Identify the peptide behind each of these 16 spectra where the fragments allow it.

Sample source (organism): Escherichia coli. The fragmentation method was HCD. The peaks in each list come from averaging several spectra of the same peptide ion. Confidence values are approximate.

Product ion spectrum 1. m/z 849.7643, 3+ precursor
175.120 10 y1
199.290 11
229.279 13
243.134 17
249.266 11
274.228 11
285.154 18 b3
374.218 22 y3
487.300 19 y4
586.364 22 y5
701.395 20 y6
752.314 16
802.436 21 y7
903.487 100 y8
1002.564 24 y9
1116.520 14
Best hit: AVNLN[Deamidated]EGTLTLN[Deamidated]DSTVTTDVIAQR
Estimated probability: 70%
Could also be: AVN[Deamidated]LNEGTLTLN[Deamidated]DSTVTTDVIAQR (10%); AVN[Deamidated]LN[Deamidated]EGTLTLNDSTVTTDVIAQR (10%)
The site of the modification is ambiguous.
From protein: Antigen 43 (flu, P39180); Protein positions: 511-534; Organism: Escherichia coli

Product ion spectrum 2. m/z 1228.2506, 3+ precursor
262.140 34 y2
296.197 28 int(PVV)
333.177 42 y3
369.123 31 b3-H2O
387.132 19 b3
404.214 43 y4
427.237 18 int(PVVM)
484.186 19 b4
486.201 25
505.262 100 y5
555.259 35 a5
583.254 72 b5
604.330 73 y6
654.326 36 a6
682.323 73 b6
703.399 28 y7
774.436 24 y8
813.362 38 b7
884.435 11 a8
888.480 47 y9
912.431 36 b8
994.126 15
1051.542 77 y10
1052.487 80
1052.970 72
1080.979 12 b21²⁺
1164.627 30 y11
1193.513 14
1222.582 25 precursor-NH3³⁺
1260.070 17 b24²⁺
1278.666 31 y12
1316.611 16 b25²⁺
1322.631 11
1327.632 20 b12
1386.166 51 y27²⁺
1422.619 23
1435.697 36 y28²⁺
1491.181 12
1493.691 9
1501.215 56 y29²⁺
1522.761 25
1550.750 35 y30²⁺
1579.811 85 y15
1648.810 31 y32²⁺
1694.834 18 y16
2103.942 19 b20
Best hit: C[Pyro-carbamidomethyl]DKPVVMVGAMRPSTSMSADGPFNLYNAVVTAADK
Estimated probability: 99%
Modifications: cyclised carbamidomethylation on C1; Share of listed intensity explained: 83%; From protein: L-asparaginase 2 (ansB, P00805); Protein positions: 127-161; Organism: Escherichia coli; Order not fixed by the main ion series: C1-K3, G9-R12, P13-A19, P22-F23, D34-K35

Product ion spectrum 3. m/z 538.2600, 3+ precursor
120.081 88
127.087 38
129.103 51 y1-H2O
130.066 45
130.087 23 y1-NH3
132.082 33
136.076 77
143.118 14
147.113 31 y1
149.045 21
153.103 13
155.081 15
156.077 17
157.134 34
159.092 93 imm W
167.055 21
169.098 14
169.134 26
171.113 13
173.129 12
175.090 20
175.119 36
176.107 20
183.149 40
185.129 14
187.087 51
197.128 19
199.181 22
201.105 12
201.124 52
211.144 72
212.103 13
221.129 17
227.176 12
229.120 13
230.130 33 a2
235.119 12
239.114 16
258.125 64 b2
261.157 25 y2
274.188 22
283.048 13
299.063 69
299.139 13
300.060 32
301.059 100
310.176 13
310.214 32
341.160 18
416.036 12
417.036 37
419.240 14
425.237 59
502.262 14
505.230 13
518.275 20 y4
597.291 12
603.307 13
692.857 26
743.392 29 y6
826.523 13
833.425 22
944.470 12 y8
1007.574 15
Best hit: AWAPGWNSPQAWNK
Estimated probability: 90%
Modifications: none; Share of listed intensity explained: 20%; From protein: NADH-quinone oxidoreductase subunit G (nuoG, P33602); Protein positions: 754-767; Organism: Escherichia coli; Order not fixed by the main ion series: A1-W2, A3-W6, N7-S8, P9-Q10, A11-W12

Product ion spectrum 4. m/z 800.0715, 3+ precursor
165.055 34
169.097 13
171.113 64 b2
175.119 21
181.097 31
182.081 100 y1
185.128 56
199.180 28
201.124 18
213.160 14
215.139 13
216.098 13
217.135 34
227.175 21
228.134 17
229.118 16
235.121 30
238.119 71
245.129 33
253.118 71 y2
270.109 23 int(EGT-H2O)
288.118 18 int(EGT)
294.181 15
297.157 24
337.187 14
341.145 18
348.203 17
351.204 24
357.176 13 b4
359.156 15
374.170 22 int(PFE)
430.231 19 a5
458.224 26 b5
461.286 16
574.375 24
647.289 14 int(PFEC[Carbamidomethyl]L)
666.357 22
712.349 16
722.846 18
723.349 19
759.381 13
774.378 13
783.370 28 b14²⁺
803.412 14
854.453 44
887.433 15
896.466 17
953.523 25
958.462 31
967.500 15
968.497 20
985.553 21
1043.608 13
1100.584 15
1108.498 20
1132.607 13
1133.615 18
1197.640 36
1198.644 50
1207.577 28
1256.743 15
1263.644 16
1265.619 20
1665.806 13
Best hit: AVEGTPFEC[Carbamidomethyl]LKDAFVGPTLIAY
Estimated probability: 90%
Modifications: carbamidomethylation on C9; Share of listed intensity explained: 25%; From protein: Large ribosomal subunit protein uL10 (rplJ, P0A7J3); Protein positions: 63-84; Organism: Escherichia coli; Order not fixed by the main ion series: A1-V2, E3-G4, P6-F14, V15-I20

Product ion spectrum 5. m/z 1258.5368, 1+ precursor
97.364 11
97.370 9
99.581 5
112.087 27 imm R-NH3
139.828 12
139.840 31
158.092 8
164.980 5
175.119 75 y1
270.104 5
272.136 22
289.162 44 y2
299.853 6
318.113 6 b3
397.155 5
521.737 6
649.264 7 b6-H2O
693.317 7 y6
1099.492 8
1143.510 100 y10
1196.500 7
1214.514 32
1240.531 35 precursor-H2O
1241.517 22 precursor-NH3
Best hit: DAMFTTSSENR
Estimated probability: 99%
Modifications: none; Share of listed intensity explained: 65%; From protein: Threonine--tRNA ligase (thrS, P0A8M3); Protein positions: 315-325; Organism: Escherichia coli; Order not fixed by the main ion series: A2-M3, F4-T5, T6-E9

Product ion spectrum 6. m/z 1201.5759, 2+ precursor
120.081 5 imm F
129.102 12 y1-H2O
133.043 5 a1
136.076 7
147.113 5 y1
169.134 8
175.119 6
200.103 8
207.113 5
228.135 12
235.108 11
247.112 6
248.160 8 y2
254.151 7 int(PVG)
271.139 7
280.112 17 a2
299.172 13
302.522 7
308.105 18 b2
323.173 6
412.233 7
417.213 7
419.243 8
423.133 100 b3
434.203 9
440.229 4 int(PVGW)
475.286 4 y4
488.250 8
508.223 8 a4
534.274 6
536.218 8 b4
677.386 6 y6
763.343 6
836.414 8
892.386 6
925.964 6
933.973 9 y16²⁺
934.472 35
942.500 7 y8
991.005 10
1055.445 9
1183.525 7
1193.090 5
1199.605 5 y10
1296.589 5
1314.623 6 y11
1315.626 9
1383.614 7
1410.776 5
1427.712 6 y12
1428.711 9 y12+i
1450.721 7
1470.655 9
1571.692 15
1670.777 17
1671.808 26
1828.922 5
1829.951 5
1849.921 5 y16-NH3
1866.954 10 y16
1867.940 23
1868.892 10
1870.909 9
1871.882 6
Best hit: C[Carbamidomethyl]FDLPVGWLDQEHQTTNITK
Estimated probability: 99%
Modifications: carbamidomethylation on C1; Share of listed intensity explained: 40%; From protein: Prophage repressor CohE (cohE, P75974); Protein positions: 59-78; Organism: Escherichia coli; Order not fixed by the main ion series: C1-F2, P5-W8, Q11-E12, H13-Q14, N17-I18

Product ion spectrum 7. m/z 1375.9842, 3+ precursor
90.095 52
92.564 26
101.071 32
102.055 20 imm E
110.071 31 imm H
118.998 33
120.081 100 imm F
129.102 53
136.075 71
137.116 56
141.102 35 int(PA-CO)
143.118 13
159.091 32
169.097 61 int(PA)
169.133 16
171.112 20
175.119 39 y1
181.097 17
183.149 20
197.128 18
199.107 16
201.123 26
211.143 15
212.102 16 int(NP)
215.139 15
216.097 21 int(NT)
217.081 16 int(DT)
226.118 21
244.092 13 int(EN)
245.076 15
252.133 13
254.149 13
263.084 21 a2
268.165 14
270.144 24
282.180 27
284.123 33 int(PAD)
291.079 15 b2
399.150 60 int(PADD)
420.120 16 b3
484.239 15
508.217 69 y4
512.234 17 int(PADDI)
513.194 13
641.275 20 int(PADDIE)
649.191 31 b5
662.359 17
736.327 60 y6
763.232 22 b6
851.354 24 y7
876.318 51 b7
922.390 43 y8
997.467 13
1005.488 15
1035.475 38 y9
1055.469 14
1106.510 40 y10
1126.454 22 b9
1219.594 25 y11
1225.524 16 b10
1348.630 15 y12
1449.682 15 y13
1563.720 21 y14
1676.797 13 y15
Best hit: C[Pyro-carbamidomethyl]FENDNIIHVSGKVNPADDIEVINTELALADLDTCER
Estimated probability: 99%
Modifications: cyclised carbamidomethylation on C1; Share of listed intensity explained: 58%; From protein: Ribosome-binding ATPase YchF (ychF, P0ABU2); Protein positions: 106-142; Organism: Escherichia coli; Order not fixed by the main ion series: C1-F2, N4-D5, I8-H9, S11-V22, L32-D33, T34-E36

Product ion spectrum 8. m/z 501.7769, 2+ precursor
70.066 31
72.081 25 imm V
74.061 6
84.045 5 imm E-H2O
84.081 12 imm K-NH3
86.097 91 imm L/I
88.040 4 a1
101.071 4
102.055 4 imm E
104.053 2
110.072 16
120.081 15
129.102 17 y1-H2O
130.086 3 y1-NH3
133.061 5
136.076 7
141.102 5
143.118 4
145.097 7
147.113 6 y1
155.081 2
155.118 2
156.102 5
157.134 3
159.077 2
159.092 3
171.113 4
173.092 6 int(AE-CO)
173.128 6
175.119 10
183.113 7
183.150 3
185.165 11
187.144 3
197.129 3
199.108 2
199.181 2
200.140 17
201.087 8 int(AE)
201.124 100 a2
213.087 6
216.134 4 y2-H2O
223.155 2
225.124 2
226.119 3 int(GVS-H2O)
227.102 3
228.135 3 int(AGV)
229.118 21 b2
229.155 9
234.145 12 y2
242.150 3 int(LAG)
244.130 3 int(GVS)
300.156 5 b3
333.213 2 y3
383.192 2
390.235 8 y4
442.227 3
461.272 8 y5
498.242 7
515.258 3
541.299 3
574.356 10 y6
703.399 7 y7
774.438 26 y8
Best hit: DIAELAGVSK
Estimated probability: 99%
Modifications: none; Share of listed intensity explained: 63%; Order not fixed by the main ion series: D1-I2

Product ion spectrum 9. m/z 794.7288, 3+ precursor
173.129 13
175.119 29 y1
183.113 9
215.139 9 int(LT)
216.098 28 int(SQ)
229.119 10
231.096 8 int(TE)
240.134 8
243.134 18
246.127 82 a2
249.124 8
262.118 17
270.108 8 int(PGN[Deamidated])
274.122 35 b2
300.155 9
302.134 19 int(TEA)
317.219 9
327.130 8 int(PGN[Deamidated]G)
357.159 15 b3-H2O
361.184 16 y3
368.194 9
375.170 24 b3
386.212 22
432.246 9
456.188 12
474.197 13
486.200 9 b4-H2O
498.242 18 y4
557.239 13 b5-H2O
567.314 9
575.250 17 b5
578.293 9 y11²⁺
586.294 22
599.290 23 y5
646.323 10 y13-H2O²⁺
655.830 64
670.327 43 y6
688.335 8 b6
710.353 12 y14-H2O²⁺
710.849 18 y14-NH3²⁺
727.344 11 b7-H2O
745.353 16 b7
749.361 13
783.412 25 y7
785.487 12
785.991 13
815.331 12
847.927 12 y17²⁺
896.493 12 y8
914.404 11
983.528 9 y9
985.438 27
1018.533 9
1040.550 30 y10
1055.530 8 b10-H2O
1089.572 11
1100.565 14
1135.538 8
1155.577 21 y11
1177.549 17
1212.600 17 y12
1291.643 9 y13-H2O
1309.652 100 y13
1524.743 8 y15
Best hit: C[Carbamidomethyl]LTEALGLSQPGN[Deamidated]GSLLATHADR
Estimated probability: 99%
Modifications: carbamidomethylation on C1 and deamidation on N13; Share of listed intensity explained: 65%; From protein: Dihydroxy-acid dehydratase (ilvD, P05791); Protein positions: 206-228; Organism: Escherichia coli; Order not fixed by the main ion series: C1-L2, E4-A5, S9-Q10, A21-D22

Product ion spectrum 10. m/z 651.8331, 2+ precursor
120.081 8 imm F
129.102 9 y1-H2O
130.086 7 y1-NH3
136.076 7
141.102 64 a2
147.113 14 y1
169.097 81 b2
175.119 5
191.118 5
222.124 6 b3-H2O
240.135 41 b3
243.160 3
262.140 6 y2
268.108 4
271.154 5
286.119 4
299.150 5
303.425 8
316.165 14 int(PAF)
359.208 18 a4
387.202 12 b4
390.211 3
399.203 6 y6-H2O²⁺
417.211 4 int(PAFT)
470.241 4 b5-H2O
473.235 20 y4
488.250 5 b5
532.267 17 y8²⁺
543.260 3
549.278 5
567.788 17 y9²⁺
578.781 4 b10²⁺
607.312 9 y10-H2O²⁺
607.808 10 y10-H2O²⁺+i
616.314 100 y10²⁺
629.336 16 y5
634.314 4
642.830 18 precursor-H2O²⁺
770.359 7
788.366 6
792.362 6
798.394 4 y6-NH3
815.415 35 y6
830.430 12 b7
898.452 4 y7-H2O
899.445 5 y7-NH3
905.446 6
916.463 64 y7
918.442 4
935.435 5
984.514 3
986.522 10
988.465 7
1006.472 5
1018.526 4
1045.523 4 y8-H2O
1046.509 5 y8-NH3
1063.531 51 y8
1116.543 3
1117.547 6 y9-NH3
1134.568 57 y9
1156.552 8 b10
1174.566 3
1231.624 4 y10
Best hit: APAFTWRPNDK
Estimated probability: 99%
Modifications: none; Share of listed intensity explained: 85%; Order not fixed by the main ion series: P8-N9

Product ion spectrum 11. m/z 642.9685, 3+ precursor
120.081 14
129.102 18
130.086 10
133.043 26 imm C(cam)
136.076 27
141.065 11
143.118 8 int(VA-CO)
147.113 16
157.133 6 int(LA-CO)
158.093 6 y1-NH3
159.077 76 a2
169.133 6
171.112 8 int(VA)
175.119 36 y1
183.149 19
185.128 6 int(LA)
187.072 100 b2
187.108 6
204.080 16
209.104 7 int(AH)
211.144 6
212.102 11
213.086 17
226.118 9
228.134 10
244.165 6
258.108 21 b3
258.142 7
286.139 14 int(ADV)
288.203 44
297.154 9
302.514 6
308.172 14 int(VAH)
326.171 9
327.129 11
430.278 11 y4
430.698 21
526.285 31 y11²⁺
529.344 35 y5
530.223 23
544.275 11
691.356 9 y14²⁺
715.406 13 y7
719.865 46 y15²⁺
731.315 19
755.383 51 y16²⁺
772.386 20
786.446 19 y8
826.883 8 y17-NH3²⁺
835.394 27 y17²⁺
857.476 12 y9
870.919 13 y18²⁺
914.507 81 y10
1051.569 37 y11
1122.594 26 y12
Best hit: DAAC[Carbamidomethyl]AGC[Carbamidomethyl]VAHGAAADVLAAR
Estimated probability: 99%
Modifications: carbamidomethylation on C4 and carbamidomethylation on C7; Share of listed intensity explained: 66%; From protein: Bifunctional NAD(P)H-hydrate repair enzyme Nnr (nnr, P31806); Protein positions: 460-479; Organism: Escherichia coli; Order not fixed by the main ion series: D1-A2, C7-V8, A14-D15, L17-A19

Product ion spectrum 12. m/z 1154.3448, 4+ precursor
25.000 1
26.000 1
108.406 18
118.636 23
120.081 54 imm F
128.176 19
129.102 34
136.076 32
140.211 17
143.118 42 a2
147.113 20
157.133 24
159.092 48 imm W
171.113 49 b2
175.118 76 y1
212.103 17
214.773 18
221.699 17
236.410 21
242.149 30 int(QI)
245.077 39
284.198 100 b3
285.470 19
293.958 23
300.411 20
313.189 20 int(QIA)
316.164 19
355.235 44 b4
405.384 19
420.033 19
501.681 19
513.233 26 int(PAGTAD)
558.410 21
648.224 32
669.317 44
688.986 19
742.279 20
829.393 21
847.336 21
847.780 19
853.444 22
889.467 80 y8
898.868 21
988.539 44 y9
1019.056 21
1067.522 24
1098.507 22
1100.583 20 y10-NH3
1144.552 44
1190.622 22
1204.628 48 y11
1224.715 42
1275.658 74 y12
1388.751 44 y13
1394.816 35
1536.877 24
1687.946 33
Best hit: AVLAPAGTADVVASAAQVVSSWGFSITPDTLN[Deamidated]QIASEVGEQSIISR
Estimated probability: 60%
Could also be: other (40%)

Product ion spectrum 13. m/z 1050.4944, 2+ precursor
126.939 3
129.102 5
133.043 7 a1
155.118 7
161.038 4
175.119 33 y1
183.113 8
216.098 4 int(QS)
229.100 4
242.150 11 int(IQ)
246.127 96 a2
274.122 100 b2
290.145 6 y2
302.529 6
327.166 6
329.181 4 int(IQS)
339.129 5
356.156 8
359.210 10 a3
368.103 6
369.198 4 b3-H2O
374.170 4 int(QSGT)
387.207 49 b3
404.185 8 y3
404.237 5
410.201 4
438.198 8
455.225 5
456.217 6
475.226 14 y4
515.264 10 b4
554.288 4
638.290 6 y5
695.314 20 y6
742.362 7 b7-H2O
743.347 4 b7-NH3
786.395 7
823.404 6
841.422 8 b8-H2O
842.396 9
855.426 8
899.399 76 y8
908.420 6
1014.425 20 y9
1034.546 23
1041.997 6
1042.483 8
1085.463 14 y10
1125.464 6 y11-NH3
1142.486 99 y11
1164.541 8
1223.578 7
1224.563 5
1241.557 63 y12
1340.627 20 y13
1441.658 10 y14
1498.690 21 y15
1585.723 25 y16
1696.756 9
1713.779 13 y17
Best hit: C[Carbamidomethyl]LIQSGTVVGADGFGYANDR
Estimated probability: 99%
Modifications: carbamidomethylation on C1; Share of listed intensity explained: 80%; From protein: UDP-3-O-(3-hydroxymyristoyl)glucosamine N-acyltransferase (lpxD, P21645); Protein positions: 170-189; Organism: Escherichia coli; Order not fixed by the main ion series: C1-L2, G13-F14

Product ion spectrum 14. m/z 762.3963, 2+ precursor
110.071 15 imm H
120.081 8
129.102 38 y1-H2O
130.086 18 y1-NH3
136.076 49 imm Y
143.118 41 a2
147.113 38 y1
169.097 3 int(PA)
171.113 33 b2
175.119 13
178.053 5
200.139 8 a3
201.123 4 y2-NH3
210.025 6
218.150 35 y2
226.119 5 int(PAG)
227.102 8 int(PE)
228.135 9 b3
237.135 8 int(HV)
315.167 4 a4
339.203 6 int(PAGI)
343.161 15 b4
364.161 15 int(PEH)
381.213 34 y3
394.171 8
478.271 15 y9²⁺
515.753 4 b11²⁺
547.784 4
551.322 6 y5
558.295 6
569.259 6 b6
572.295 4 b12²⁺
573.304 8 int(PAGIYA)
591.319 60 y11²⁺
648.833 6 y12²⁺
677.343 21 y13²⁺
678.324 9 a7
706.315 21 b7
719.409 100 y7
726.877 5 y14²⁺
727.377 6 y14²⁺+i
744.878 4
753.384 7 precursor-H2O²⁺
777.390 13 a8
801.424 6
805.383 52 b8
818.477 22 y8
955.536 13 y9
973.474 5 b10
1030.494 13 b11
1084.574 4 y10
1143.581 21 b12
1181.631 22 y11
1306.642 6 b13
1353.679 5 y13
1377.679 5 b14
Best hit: AVGDPEHVPAGIYAK
Estimated probability: 99%
Modifications: none; Share of listed intensity explained: 93%; From protein: Molybdate-binding protein ModA (modA, P37329); Protein positions: 140-154; Organism: Escherichia coli; Order not fixed by the main ion series: P9-A10

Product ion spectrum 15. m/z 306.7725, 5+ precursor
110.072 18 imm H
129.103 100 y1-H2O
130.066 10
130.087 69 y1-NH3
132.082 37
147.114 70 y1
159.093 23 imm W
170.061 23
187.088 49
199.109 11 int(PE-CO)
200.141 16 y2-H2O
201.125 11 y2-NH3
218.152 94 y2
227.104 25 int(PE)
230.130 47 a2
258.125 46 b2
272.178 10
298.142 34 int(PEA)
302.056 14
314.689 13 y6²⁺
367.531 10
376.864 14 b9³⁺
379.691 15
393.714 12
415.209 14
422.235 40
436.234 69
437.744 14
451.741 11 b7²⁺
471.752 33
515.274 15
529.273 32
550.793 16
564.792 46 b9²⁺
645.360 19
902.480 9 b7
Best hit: AWLTHRHPEALAK
Estimated probability: 90%
Modifications: none; Share of listed intensity explained: 60%; From protein: Catalase-peroxidase (katG, P13029); Protein positions: 202-214; Organism: Escherichia coli; Order not fixed by the main ion series: A1-W2, L3-H7, P8-E9, A10-L11

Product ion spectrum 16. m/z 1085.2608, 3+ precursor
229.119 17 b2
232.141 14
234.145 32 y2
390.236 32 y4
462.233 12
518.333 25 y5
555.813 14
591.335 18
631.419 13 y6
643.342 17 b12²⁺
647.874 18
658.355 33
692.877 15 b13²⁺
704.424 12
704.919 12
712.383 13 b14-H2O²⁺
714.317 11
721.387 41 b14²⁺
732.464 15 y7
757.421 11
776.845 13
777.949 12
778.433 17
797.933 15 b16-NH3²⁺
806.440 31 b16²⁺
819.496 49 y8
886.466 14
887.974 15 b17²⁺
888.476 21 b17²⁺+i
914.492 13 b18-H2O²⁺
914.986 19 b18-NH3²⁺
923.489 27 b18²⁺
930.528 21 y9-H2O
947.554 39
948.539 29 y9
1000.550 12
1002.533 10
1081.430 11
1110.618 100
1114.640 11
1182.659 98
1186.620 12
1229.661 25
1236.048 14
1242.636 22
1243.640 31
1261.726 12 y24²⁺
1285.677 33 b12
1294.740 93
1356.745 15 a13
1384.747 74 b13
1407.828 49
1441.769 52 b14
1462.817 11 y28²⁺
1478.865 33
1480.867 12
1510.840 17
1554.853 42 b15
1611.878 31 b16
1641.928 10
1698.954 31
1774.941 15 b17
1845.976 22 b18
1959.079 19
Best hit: DLTDSTVLRNLGVGIGYALIAYQ[Deamidated]STLKGVSK
Estimated probability: 95%
Could also be: DLTDSTVLRN[Deamidated]LGVGIGYALIAYQSTLKGVSK (5%)
The site of the modification is ambiguous.
Modifications: deamidation on Q23; Share of listed intensity explained: 47%; From protein: Adenylosuccinate lyase (purB, P0AB89); Protein positions: 336-366; Organism: Escherichia coli; Order not fixed by the main ion series: D1-L2, D4-V7, L8-G12, L19-Y22, G28-V29, S30-K31